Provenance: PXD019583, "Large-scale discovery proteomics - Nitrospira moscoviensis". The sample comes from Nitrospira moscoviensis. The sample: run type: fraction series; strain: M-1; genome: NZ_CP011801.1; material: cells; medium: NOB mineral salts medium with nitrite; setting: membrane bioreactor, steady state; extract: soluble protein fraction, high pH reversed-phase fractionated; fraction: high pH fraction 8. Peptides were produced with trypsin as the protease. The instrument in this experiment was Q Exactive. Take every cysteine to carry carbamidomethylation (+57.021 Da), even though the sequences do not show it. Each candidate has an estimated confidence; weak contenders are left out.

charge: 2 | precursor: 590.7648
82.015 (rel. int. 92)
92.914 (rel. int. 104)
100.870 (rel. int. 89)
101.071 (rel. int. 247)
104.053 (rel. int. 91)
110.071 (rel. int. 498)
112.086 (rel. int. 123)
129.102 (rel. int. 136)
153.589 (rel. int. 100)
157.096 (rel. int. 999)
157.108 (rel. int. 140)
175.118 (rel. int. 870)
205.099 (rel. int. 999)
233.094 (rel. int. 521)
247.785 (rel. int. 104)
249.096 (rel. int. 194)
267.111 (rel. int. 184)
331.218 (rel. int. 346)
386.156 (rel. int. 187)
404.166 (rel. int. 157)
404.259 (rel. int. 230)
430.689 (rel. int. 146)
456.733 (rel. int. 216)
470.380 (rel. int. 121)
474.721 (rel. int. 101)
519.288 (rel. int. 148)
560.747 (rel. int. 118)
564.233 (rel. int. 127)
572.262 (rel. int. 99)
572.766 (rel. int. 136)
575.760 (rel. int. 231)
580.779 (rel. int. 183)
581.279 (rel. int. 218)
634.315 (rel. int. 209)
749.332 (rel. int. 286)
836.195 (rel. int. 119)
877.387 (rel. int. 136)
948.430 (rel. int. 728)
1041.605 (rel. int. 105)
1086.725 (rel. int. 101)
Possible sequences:
1. TMAQDDDTKR | high, 99%
Error: -3.3 ppm
Backbone bonds with an ion: 7 of 9
Protein: Putative Extracellular ligand-binding receptor (NITMOv2_3703, A0A0K2GGK7)
Protein's organism: Nitrospira moscoviensis
Neutral mass: 1179.515 Da
Stretches of unproven order: T1-M2, T8-K9
Labelled peaks: y1 175.118, y3 404.259, y4 519.288, y5 634.315, y6 749.332, y7 877.387, y8 948.430, y8^2 474.721, b2 233.094, y1-18 157.108, y7-17^2 430.689, a2 205.099, imm. Q 101.071, imm. M 104.053, imm. R-17 112.086